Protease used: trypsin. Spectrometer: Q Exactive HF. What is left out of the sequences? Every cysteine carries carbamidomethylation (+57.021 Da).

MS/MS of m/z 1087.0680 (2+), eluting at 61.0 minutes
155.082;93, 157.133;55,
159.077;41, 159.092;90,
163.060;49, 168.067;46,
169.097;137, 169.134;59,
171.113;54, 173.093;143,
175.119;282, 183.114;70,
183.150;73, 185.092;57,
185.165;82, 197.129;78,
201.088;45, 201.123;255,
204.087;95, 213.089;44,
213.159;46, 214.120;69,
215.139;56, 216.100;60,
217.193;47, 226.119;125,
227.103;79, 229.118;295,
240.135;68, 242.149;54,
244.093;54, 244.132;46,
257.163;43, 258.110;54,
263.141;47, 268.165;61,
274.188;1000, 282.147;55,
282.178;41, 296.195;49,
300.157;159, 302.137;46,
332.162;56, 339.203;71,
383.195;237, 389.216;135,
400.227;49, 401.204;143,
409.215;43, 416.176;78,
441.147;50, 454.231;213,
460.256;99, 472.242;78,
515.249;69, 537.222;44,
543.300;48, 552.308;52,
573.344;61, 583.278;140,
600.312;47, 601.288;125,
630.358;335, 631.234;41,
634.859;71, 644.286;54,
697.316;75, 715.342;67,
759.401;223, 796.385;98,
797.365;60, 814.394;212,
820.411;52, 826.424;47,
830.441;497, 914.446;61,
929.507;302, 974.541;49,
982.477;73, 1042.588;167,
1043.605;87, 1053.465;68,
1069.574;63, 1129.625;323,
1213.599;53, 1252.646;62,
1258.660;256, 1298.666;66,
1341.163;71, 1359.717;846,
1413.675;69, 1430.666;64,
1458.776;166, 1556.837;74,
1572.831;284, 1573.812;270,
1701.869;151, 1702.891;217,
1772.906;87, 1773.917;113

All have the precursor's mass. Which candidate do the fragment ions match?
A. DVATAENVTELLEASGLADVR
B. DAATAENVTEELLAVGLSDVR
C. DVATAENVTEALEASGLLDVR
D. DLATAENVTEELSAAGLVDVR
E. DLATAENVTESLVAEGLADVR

The answer is DLATAENVTESLVAEGLADVR, option E. In terms of matched b and y ions, the counts are 6 for A, 4 for B, 3 for C, 16 for D and 23 for E.

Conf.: 99%
Annotation: int AT-H2O at 155.082, int VA at 171.113, int AT at 173.093, y1 at 175.119, int LV-CO at 185.165, int AE at 201.088, a2 at 201.123, int LV at 213.159, int NV at 214.120, int EN-CO at 216.100, int ATA-H2O at 226.119, b2 at 229.118, int GLA at 242.149, int EN at 244.093, int ATA at 244.132, y2-NH3 at 257.163, int AEG at 258.110, y2 at 274.188, b3-H2O at 282.147, b3 at 300.157, int TAE at 302.137, b4-H2O at 383.195, y3 at 389.216, b4 at 401.204, int TAEN at 416.176, b5-H2O at 454.231, y4 at 460.256, b5 at 472.242, y5 at 573.344, b6-H2O at 583.278, b6 at 601.288, y6 at 630.358, b7-H2O at 697.316, y7 at 759.401, b8-H2O at 796.385, b8-NH3 at 797.365, b8 at 814.394, y8 at 830.441, y9 at 929.507, y10 at 1042.588, y11 at 1129.625, y12 at 1258.660, y13 at 1359.717, y14 at 1458.776, y15 at 1572.831, y16 at 1701.869, y17 at 1772.906, y17+i at 1773.917